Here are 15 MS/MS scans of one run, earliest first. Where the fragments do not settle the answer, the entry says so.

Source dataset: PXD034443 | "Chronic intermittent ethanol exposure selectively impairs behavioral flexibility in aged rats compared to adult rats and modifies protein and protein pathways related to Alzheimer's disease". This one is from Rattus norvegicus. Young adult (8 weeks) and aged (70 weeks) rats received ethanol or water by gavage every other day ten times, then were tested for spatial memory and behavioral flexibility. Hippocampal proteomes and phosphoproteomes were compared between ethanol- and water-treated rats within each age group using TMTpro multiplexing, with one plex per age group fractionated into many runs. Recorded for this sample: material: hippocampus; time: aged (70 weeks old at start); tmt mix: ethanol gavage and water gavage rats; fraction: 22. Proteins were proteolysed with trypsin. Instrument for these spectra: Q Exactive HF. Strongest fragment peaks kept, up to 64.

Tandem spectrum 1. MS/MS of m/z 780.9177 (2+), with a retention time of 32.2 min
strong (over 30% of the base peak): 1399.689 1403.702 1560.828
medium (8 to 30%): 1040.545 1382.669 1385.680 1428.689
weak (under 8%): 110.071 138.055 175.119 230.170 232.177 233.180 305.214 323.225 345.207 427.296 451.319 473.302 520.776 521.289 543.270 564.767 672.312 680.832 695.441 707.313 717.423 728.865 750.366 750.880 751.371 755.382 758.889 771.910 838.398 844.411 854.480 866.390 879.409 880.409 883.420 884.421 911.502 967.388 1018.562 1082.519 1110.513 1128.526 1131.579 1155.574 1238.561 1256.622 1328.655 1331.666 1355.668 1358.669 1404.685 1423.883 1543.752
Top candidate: [+304.2071]-TDEGHPFK[+304.2071] + a sodium ion in place of a proton (+21.982 Da) (site open) [0.40]
Peak assignments:
prec: 1560.828
y6: 1040.545
b5: 866.390
b2: 521.289
cleaved tag: 305.214
y3: 695.441
prec-H2O^2+: 771.910
a5: 838.398
immonium H: 110.071
y1: 451.319
y6^2+: 520.776
a7: 1082.519
y7: 1155.574
b3: 672.312
b7: 1110.513

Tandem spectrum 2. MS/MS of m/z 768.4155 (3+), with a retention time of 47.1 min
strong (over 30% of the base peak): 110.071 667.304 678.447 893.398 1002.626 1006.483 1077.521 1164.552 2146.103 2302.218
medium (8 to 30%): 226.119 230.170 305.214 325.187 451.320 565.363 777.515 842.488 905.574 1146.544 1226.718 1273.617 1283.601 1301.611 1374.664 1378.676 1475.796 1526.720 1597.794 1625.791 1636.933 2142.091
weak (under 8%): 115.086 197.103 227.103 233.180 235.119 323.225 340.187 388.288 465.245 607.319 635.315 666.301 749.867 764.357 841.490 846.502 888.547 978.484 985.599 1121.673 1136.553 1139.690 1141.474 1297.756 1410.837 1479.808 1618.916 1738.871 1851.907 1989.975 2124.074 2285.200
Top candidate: [+304.2071]-C[+57.0215]SDPELASHPQVLNK[+304.2071] [0.99]
Intensity explained: 75% | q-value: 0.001 | From protein: Neurochondrin (Ncdn, O35095) | Protein's organism: Rattus norvegicus
Peak assignments:
y6: 1002.626
b3: 667.304
immonium H: 110.071
b5: 893.398
b8: 1164.552
y3: 678.447
b7: 1077.521
b6: 1006.483
y12: 1636.933
y2: 565.363
y4: 777.515
b8-H2O: 1146.544
internal PQ: 226.119
b9: 1301.611
y1: 451.320
b11: 1526.720
b9-H2O: 1283.601
internal PQV: 325.187
a9: 1273.617
a12: 1597.794
cleaved tag: 305.214
y5: 905.574
b12: 1625.791
y8: 1226.718
y7: 1139.690
b1: 465.245
b13: 1738.871
y6-NH3: 985.599
internal PELASH: 635.315
y9: 1297.756
internal PE: 227.103
b4: 764.357
y5-NH3: 888.547
y10: 1410.837
a8: 1136.553
y12-H2O: 1618.916
a6: 978.484
internal HP: 235.119
internal PEL: 340.187

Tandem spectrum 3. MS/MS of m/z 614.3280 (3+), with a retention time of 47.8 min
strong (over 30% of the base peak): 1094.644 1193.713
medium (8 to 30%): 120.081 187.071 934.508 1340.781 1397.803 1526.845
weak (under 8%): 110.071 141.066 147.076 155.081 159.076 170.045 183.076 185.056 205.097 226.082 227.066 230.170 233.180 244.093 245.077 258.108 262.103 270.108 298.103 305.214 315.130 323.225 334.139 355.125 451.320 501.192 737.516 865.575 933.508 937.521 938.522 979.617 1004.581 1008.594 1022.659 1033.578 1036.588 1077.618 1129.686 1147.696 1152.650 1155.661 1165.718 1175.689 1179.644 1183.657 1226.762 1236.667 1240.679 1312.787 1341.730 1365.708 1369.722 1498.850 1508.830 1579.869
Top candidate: [+304.2071]-K[+304.2071]QNDVFGEAD[-18.0106]Q [0.85]
Intensity explained: 74% | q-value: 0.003 | From protein: Rab GDP dissociation inhibitor alpha (Gdi1, P50398) | Protein's organism: Rattus norvegicus
Peak assignments:
b4: 1094.644
b5: 1193.713
b7: 1397.803
immonium F: 120.081
b6: 1340.781
b8: 1526.845
internal GE: 187.071
b1: 737.516
a5: 1165.718
a6: 1312.787
y2: 244.093
a8: 1498.850
b2: 865.575
internal GE-CO: 159.076
y1: 147.076
y3-NH3: 298.103
b3: 979.617
y3: 315.130
b4-NH3: 1077.618
internal FG: 205.097
internal FGE: 334.139
y5: 501.192
internal GEAD[-18.0106]: 355.125
y2-H2O: 226.082
internal GEA: 258.108
b8-H2O: 1508.830
cleaved tag: 305.214
b9-H2O: 1579.869
y2-NH3: 227.066

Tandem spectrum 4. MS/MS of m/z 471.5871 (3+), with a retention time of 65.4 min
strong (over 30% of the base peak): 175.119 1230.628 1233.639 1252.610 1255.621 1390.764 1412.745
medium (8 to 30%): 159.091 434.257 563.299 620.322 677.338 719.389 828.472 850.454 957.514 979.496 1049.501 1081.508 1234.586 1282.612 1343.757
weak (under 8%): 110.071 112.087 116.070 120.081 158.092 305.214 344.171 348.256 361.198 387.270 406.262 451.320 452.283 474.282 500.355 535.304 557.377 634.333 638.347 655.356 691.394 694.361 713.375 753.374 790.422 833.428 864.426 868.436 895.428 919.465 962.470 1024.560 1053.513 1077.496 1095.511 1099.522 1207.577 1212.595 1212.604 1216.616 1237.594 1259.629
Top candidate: no peptide assigned

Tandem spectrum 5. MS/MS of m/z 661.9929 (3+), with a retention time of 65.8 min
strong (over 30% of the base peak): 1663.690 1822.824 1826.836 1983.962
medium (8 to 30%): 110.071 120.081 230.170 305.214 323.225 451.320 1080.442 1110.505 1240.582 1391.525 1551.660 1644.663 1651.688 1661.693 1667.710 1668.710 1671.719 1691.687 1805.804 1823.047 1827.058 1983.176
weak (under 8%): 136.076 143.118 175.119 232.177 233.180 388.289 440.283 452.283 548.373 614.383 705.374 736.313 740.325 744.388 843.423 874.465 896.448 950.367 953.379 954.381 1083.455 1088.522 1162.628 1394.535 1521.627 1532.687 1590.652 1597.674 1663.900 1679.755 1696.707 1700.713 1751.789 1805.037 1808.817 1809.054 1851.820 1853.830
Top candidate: [+304.2071]-FYEGTADEMYK[+304.2071] + a sodium ion in place of a proton (+21.982 Da) (site open) [0.40]
Peak assignments:
prec: 1983.962
y1: 451.320
immonium F: 120.081
cleaved tag: 305.214
b7: 1110.505
y8: 1240.582
b1: 452.283
y4: 874.465
immonium Y: 136.076
b3: 744.388
y10: 1532.687
y2: 614.383

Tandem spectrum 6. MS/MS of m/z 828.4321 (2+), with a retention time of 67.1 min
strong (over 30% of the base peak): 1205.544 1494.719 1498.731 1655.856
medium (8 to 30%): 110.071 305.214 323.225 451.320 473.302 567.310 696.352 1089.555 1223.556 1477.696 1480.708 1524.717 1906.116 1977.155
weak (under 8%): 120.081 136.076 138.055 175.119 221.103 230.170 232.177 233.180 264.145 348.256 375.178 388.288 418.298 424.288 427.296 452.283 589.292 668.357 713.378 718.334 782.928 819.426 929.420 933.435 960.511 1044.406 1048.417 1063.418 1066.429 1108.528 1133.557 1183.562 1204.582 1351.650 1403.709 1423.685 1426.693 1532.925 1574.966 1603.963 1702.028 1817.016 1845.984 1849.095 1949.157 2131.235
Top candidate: [+304.2071]-FDEC[+57.0215]VLDK[+304.2071] with a sodium ion in place of a proton (+21.982 Da); the site is not settled [0.90]
From protein: NADH dehydrogenase [ubiquinone] 1 alpha subcomplex subunit 8 (Ndufa8, F7EXQ7) | Protein's organism: Rattus norvegicus
Peak assignments:
prec: 1655.856
b7: 1205.544
b3: 696.352
b2: 567.310
y6: 1089.555
y1: 451.320
cleaved tag: 305.214
b1: 452.283
a3: 668.357
y5: 960.511
a1: 424.288
immonium F: 120.081
prec-H2O^2+: 819.426
y7: 1204.582

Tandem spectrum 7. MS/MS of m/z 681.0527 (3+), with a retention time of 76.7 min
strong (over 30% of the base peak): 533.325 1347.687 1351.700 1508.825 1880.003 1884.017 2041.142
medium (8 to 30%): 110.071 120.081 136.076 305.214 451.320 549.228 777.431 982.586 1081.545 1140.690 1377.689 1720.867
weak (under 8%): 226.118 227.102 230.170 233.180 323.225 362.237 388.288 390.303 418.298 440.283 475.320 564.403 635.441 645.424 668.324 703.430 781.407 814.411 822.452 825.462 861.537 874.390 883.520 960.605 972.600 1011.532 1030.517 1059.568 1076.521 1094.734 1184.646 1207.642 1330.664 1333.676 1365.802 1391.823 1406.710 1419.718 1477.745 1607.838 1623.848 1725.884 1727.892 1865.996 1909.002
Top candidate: [+304.2071]-LDPGAVSDVPEAIK[+304.2071], carrying a sodium ion in place of a proton (+21.982 Da) at an undetermined site [0.90]
Peak assignments:
y12: 1508.825
prec: 2041.142
b2: 533.325
y1: 451.320
b8: 1081.545
cleaved tag: 305.214
internal PGAVSD[+21.9819]: 549.228
b1: 418.298
y5: 861.537
y3: 635.441
b11: 1406.710
y6: 960.605
b12: 1477.745
y8: 1184.646
y2: 564.403
a1: 390.303
y13: 1623.848
internal PGA: 226.118

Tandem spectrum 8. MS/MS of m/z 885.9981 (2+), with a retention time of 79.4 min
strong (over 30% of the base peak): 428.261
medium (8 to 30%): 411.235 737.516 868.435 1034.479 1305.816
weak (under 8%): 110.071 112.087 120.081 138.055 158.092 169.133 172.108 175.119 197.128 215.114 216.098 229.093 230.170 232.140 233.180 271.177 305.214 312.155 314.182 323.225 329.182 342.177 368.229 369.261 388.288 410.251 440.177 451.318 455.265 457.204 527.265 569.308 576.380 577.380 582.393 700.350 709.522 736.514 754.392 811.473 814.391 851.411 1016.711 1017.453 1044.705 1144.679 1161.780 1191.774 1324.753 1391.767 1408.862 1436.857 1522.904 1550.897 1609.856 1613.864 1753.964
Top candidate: [+304.2071]-K[+304.2071]PPLFNMNAM [0.99]
Intensity explained: 26% | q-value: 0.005
Peak assignments:
b1: 737.516
y9: 1034.479
b6: 1305.816
b8: 1550.897
b4: 1044.705
b5: 1191.774
b7: 1436.857
a4: 1016.711
y9-NH3: 1017.453
cleaved tag: 305.214
a1: 709.522
a7: 1408.862
internal PPLFN: 569.308
immonium F: 120.081
a8: 1522.904
internal PPLFNM: 700.350
b9^2+: 811.473
internal PPLF: 455.265

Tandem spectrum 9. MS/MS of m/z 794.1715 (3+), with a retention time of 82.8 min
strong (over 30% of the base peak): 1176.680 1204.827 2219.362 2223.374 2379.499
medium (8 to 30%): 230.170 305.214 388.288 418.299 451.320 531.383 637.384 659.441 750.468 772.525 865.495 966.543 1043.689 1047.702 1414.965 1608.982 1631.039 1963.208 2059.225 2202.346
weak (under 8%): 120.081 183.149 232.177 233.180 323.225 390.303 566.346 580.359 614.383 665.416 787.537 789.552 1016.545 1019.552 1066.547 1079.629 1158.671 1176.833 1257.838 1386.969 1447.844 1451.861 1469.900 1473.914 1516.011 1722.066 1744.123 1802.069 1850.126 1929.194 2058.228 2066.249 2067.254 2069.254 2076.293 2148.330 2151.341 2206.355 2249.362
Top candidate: [+304.2071]-LLQLK[+304.2071]PITDLGEK[+304.2071] [0.99]
Intensity explained: 45% | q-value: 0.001 | From protein: Damage-control phosphatase ARMT1 (Armt1, Q6AYT5) | Protein's organism: Rattus norvegicus
Peak assignments:
y8: 1176.680
b5: 1204.827
b9: 1631.039
y4: 750.468
y1: 451.320
b1: 418.299
b3: 659.441
y3: 637.384
y6: 966.543
cleaved tag: 305.214
b4: 772.525
b2: 531.383
b7: 1414.965
y9: 1608.982
y12: 1963.208
y5: 865.495
y10: 1722.066
a5: 1176.833
y11: 1850.126
b10: 1744.123
a1: 390.303
b8: 1516.011
a7: 1386.969
internal LQLK[+304.2071]: 787.537
y8-H2O: 1158.671
y2: 580.359
y7: 1079.629

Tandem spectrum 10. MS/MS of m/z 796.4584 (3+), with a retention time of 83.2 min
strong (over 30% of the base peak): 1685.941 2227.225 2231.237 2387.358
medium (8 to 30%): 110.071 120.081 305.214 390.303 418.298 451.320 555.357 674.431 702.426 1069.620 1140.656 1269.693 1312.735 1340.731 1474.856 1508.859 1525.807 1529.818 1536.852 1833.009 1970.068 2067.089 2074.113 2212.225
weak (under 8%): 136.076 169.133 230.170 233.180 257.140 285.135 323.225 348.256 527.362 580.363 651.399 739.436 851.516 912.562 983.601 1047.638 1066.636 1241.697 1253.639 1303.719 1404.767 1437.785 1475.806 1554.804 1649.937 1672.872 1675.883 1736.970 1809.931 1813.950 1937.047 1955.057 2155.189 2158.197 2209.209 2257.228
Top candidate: unassigned

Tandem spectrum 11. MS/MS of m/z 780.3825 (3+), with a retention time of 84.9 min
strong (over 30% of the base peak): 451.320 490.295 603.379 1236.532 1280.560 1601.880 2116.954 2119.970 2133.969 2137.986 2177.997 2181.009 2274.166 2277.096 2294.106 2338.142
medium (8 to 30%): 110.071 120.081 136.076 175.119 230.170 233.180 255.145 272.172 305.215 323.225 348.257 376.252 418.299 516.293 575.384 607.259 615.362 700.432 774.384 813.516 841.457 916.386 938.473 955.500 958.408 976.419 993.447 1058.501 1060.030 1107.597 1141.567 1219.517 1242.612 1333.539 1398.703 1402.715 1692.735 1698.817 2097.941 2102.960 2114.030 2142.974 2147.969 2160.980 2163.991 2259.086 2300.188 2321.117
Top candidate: [+304.2071]-ANIPIMDTGENPEVPFPR with a calcium ion in place of two protons (+37.947 Da); the site is not settled [0.90]
From protein: V-type proton ATPase 116 kDa subunit a 1 (Atp6v0a1, P25286) | Protein's organism: Rattus norvegicus
Peak assignments:
b3: 603.379
b2: 490.295
y11: 1280.560
y8-NH3: 938.473
y7: 841.457
b5: 813.516
y5: 615.362
immonium F: 120.081
y4: 516.293
a3: 575.384
cleaved tag: 305.215
a1: 348.257
prec-H2O^3+: 774.384
y8: 955.500
y2: 272.172
y1: 175.119
y2-NH3: 255.145
b1: 376.252
b4: 700.432

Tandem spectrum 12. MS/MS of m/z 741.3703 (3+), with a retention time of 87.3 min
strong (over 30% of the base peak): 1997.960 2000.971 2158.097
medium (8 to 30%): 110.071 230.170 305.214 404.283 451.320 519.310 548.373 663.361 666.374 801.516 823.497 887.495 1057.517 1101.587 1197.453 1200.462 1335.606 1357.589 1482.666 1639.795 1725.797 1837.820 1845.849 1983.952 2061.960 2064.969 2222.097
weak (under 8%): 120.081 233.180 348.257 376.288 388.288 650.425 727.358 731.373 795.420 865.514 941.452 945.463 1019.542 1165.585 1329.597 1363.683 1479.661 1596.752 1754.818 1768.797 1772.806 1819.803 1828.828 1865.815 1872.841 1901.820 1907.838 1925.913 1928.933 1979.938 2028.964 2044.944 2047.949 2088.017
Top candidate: [+304.2071]-VDFEFDYDGPLM[+15.9949]K[+304.2071] + a sodium ion in place of a proton (+21.982 Da) (site open) [0.35]
Peak assignments:
prec: 2222.097
b3: 666.374
y1: 451.320
y7-CH4SO: 1101.587
y11-CH4SO: 1639.795
b2: 519.310
b6: 1057.517
b8: 1357.589
y5-CH4SO: 801.516
cleaved tag: 305.214
b1: 404.283
y12-CH4SO: 1754.818
y9-CH4SO: 1363.683
immonium F: 120.081
b4: 795.420
a1: 376.288
y7: 1165.585
y5: 865.514
a8: 1329.597

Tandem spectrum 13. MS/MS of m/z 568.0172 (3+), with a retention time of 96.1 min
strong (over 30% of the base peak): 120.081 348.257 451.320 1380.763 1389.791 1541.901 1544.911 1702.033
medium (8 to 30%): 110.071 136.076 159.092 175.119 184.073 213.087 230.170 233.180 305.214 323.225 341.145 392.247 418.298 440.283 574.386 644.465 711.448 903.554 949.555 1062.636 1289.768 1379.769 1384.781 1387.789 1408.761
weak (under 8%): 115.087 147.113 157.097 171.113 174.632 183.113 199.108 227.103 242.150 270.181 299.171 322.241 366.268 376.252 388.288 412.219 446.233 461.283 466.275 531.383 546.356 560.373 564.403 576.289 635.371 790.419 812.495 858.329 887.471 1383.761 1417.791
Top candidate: no confident match

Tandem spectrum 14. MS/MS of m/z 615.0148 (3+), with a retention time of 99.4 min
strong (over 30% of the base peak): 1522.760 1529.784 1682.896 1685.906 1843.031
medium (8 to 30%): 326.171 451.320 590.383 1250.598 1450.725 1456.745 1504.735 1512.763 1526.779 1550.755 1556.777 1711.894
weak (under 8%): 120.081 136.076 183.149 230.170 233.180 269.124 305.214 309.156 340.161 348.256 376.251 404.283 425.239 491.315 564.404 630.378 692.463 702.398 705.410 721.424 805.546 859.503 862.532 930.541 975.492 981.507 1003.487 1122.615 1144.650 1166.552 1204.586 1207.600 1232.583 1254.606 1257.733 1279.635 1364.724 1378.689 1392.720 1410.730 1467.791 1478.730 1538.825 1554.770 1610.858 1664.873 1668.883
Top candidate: [+304.2071]-AMTLMEYLIK[+304.2071] and a sodium ion in place of a proton (+21.982 Da), position not fixed by the fragments [0.40]
Peak assignments:
prec: 1843.031
y1: 451.320
y2: 564.404
b8: 1279.635
cleaved tag: 305.214
y9: 1467.791
immonium Y: 136.076
b6: 1003.487
a1: 348.256
b1: 376.251
y6: 1122.615
b4: 721.424
a6: 975.492
b9: 1392.720
b7: 1166.552
a9: 1364.724

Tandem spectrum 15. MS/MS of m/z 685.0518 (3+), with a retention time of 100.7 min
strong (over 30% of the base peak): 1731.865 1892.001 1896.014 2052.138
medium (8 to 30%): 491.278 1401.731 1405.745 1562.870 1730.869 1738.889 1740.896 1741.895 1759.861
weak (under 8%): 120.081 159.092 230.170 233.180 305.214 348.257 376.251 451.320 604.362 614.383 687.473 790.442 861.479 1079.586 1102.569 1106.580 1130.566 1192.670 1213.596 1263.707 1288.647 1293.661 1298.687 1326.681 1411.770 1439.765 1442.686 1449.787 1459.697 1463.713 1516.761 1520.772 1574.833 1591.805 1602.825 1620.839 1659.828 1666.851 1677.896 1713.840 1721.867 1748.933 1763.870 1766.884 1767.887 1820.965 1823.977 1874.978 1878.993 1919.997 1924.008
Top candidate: no peptide assigned